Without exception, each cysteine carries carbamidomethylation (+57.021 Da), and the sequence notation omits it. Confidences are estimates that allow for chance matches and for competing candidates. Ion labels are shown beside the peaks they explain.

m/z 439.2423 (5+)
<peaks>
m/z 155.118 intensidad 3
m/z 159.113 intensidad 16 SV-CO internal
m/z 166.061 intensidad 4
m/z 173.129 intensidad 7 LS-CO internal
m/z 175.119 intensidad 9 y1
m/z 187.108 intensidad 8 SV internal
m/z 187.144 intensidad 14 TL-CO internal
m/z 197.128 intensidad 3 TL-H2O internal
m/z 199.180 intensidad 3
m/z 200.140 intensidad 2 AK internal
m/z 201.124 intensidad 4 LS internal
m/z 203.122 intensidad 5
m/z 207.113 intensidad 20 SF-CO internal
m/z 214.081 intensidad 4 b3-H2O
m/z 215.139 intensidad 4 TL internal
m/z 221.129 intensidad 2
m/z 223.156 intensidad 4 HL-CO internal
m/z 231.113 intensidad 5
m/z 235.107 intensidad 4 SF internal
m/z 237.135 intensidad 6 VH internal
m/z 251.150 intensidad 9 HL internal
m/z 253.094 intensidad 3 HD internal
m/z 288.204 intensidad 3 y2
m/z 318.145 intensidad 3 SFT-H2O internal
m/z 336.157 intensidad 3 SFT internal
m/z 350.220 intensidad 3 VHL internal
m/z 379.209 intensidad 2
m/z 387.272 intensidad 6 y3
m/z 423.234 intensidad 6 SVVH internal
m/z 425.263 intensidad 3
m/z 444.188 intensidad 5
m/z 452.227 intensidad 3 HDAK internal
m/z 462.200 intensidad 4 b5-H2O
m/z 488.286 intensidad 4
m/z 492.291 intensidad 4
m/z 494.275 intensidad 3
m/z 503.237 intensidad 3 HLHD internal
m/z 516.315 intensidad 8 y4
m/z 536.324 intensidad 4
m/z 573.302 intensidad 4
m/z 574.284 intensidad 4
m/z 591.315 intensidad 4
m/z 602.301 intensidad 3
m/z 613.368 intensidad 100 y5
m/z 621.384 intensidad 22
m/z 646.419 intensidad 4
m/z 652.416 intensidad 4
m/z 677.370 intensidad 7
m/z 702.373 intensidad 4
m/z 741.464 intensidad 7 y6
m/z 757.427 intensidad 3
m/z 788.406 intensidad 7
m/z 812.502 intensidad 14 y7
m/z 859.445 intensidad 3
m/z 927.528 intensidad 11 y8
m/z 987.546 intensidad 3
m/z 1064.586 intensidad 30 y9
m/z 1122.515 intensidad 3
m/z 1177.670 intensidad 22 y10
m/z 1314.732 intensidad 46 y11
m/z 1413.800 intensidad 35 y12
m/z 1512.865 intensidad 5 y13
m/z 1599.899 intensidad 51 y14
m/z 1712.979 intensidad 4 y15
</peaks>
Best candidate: GSSFTLSVVHLHDAKPEVIR
Assignment confidence: confident, 99%
Molecular formula: C98H158N28O29; Theoretical neutral mass: 2191.1750 Da; Share of listed intensity explained: 80%; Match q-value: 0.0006; From protein: Probable septum site-determining protein MinC (minC, A0A4V2IFL7); Location: 10-29; Species: Enterobacter cloacae

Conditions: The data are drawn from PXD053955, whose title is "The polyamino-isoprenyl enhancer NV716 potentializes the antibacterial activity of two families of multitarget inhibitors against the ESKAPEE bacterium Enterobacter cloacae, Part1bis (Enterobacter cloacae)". The sample comes from Enterobacter cloacae. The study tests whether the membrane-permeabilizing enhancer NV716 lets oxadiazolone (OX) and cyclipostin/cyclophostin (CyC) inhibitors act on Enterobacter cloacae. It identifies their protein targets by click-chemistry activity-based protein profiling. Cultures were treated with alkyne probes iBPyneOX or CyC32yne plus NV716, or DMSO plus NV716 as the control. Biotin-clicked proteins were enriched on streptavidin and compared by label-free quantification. Experimental condition: strain: ATCC 23355; material: cell lysate; extract: streptavidin enrichment of click-labelled proteins. Digestion: trypsin. These spectra were measured on Q Exactive Plus. Fragments with a clear isotope pattern were recalculated as singly charged ions.